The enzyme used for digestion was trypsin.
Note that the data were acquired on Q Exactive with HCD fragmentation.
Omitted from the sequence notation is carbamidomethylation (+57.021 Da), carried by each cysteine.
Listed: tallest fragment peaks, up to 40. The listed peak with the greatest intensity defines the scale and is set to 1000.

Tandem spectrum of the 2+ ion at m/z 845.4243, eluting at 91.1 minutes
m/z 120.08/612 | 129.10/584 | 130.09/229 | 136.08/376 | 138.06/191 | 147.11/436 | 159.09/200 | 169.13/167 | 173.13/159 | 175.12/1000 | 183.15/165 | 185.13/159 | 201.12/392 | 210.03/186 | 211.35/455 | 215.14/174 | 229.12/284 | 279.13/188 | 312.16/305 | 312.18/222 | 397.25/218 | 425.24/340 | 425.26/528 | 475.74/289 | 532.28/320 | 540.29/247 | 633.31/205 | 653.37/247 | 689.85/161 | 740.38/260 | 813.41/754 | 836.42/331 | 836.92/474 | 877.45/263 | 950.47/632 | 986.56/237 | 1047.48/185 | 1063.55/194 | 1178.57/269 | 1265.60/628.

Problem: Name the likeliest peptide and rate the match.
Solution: [Gln->pyro-Glu]-QVTLSDLHCLDLHR
Match probability: 99%
Close rivals: none

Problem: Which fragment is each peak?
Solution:
  175.12 y_1
  312.18 y_2
  425.26 y_3
  540.29 y_4
  653.37 y_5
  813.41 y_6
  950.47 y_7
  475.74 y_7^2+
  1063.55 y_8
  532.28 y_8^2+
  1178.57 y_9
  633.31 y_10^2+
  312.16 b_3
  425.24 b_4
  877.45 b_8
  397.25 a_4
  836.42 parent-H2O^2+
  173.13 internal-VT-CO
  201.12 internal-VT
  215.14 internal-TL
  229.12 internal-DL
  836.92 parent-H2O^2+ isotope

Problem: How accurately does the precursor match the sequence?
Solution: Calculated m/z: 845.4225; error: +2.1 ppm.

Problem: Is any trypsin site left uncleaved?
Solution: None present.

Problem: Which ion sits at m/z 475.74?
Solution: m/z: 475.74 | Ion: y_7^2+ | Description: the last 7 residues (HCLDLHR), charge 2+

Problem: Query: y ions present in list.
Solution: y1, y2, y3, y4, y5, y6, y7, y8, y9 and y10.